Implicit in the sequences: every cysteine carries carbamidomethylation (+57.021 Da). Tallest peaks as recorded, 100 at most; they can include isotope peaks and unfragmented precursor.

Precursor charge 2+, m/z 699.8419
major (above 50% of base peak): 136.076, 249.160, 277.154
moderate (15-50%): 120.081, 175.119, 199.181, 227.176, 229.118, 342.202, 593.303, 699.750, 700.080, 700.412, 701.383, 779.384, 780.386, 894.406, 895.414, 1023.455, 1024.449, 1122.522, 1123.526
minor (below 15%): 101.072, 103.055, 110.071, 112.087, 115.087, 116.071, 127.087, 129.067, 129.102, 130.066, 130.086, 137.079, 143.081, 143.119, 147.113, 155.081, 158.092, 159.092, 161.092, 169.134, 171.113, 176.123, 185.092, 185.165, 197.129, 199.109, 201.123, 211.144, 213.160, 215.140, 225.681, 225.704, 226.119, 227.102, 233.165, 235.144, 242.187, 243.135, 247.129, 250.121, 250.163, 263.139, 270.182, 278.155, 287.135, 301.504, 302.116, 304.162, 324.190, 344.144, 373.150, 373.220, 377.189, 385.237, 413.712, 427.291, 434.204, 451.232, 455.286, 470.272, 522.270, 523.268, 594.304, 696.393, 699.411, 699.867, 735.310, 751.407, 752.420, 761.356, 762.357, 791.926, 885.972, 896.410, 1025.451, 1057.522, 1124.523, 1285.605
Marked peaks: y1 +R = 175.12, y2 +E = 304.16, y3 +F = 451.23, y4 +A = 522.27, y5 +A = 593.30, y6 +W = 779.38, y7 +D = 894.41, y8 +E = 1023.46, y9 +V = 1122.52, y10 +Y = 1285.61, b2 +LY = 277.15, y1-17 = 158.09, y2-17 = 287.14, y3-17 = 434.20, a2 = 249.16, AA-28 internal = 115.09, AA internal = 143.08, VE-28 internal = 201.12, VE internal = 229.12, YV-28 internal = 235.14, YV internal = 263.14, DW internal = 302.12, VED internal = 344.14, DWA internal = 373.15, imm(R-17) = 112.09, imm(F) = 120.08, imm(Y) = 136.08, imm(W) = 159.09, imm(Y) 13C = 137.08, y1 13C = 176.12, a2 13C = 250.16, b2 13C = 278.16, y5 13C = 594.30, y6 13C = 780.39, y7 13C = 895.41, y7 13C2 = 896.41, y8 13C = 1024.45, y8 13C2 = 1025.45, y9 13C = 1123.53, y9 13C2 = 1124.52
Candidate sequences:
#1 LYVEDWAAFER | very high, 99%
Elemental formula: C66H91N15O19; Backbone bonds with an ion: 10 of 10; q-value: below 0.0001; Residues the ladder does not order: none

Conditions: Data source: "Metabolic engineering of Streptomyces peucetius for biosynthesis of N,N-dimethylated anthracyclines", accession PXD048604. The sample was obtained from Streptomyces peucetius subsp. caesius. For digestion, trypsin was used. Fragmentation by HCD; spectra measured on Q Exactive HF.